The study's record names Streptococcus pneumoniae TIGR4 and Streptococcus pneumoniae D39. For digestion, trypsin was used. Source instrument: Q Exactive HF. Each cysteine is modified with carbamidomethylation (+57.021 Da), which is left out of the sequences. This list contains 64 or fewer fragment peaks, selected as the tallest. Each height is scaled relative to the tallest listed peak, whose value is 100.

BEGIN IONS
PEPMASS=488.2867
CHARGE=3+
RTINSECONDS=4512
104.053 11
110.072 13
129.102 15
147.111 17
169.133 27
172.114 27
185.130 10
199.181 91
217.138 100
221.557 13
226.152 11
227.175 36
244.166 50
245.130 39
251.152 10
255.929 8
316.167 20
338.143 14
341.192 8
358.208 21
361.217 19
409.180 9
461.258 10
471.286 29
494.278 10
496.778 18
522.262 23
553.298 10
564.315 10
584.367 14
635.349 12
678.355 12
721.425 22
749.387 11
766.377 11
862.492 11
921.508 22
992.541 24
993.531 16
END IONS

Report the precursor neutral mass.
By the relation M = (m/z − 1.00728) × 3, M is 1461.838 Da.

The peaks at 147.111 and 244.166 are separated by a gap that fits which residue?
A residue mass of 97.053, that of proline (P), matches the observed gap of 97.055.

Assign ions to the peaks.
147.111 -> y1, 244.166 -> y2, 358.208 -> y3, 471.286 -> y4, 584.367 -> y5, 721.425 -> y6, 361.217 -> y6²⁺, 921.508 -> y8, 461.258 -> y8²⁺, 227.175 -> b2, 992.541 -> b9, 496.778 -> b9²⁺, 129.102 -> y1-H2O, 226.152 -> y2-H2O, 199.181 -> a2, 245.130 -> internal-LM, 316.167 -> internal-MLA, 338.143 -> internal-AEH, 409.180 -> internal-AAEH, 104.053 -> imm(M), 110.072 -> imm(H)

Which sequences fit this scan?
ILMLAAEHILNPK (almost certain)